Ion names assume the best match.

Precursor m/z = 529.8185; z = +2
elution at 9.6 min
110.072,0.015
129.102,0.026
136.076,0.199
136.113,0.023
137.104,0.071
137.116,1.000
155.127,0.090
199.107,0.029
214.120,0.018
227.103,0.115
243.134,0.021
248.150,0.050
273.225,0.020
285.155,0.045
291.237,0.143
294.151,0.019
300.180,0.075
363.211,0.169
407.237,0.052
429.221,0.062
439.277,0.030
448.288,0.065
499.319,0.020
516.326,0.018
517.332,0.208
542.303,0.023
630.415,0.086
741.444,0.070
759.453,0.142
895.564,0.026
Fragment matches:
155.127: y1
291.237: y2
517.332: y4
630.415: y5
759.453: y6
895.564: y7
448.288: y7^2+
300.180: b2
429.221: b3
542.303: b4
137.116: y1-18
273.225: y2-18
499.319: y4-18
741.444: y6-18
439.277: y7-18^2+
199.107: internal PE-28
227.103: internal PE
243.134: internal EL
363.211: internal PEK(+8.01)
136.076: imm Y
Peptide: YK(+8.01)ELPEK(+8.01)K(+8.01) (0.99)
Formula: C30[13C]18H79N5[15N]6O14; Bonds covered: 6 of 7; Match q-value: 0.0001; Order taken from the database: P5-E6

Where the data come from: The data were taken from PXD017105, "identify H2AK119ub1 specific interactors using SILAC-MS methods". Taxon: Homo sapiens. The study seeks nuclear proteins that bind specifically to nucleosomes carrying H2A lysine 119 monoubiquitination. Immobilised unmodified H2A or H2AK119ub1 mononucleosomes were incubated with SILAC light or heavy 293T nuclear extracts, and the pull-downs were combined and analysed in forward and label-swapped reverse experiments, each in duplicate. Sample details: strain: HEK293T; material: nuclear extract pull-down; extract: mononucleosome pull-down, in-gel digest; bait: H2AK119ub1 mononucleosome and unmodified H2A mononucleosome mixed. Peptides were produced with trypsin as the protease. Recorded with HCD fragmentation (instrument: Q Exactive).